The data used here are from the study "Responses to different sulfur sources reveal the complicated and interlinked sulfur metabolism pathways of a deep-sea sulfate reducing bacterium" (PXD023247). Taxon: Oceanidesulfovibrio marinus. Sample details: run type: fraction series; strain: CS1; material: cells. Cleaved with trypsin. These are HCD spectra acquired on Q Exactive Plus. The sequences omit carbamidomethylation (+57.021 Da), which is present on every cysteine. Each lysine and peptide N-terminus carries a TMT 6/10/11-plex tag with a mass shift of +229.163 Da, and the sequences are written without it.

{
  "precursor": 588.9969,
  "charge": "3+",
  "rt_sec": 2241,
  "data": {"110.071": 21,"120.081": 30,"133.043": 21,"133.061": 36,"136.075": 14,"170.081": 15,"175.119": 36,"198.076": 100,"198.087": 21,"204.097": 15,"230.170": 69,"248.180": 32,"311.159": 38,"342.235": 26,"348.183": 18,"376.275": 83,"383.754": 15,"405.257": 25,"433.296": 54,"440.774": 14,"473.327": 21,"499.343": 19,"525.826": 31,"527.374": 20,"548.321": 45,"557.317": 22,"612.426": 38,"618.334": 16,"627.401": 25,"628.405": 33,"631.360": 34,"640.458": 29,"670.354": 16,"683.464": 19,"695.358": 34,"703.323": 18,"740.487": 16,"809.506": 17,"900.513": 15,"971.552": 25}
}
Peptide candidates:
- VGIIAGCAVM(ox)DGK, probability 0.99
Theoretical neutral mass: 1763.9680 Da; Error: +0.5 ppm; Backbone bonds with an ion: 10 of 12; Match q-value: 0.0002; Protein: Translation initiation factor IF-2 (infB, A0A6P1ZGM7); Location: 895-907; Organism: Oceanidesulfovibrio marinus; Observed mass: 1763.969 Da; Stretches of unproven order: V1-I3
Fragment matches: immonium C(cam) (133.043); intact tag (230.170); y4++ (348.183); y1+ (376.275); y2+ (433.296); b3+ (499.343); y3+ (548.321); b4+ (612.426); y4-CH4SO+ (631.360); b5+ (683.464); y4+ (695.358); b6+ (740.487); b7+ (900.513); b8+ (971.552)